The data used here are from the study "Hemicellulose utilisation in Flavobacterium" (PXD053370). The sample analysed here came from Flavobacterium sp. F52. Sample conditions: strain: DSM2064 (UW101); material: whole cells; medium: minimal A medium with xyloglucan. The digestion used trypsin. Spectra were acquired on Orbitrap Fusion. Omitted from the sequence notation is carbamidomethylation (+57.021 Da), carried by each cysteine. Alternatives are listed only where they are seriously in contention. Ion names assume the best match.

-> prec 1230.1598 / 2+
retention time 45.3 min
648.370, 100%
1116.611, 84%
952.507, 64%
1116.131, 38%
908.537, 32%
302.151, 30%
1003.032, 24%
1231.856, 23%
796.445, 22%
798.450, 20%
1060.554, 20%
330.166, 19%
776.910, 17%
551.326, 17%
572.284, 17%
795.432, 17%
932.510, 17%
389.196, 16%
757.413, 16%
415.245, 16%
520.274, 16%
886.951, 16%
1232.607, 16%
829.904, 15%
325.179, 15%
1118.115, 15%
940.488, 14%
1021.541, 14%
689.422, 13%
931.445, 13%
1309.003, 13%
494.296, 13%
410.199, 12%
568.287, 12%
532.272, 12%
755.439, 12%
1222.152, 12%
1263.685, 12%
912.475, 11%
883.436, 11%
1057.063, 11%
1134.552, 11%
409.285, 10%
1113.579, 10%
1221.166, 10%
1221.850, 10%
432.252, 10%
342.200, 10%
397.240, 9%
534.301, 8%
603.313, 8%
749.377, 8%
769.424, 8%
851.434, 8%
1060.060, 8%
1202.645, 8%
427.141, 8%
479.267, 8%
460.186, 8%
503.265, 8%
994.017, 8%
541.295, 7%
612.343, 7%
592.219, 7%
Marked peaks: 302.151 = internal-FPG, 342.200 = b3, 494.296 = y4, 534.301 = y5-NH3, 551.326 = y5, 648.370 = y6, 795.432 = y7, 908.537 = y8, 912.475 = b8-H2O, 952.507 = y16++, 994.017 = y17-H2O++, 1003.032 = y17++, 1057.063 = b18++, 1113.579 = b19++, 1116.131 = y19++, 1221.166 = prec-H2O++
ID: IDLITPNYHEIEILFPGFISK (99%)
Precursor mass error: -4.0 ppm
Cleavages seen: 11 of 20
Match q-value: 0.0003
Precursor neutral mass: 2458.305 Da
Order not fixed by the main ion series: I1-D2, P6-I13, S20-K21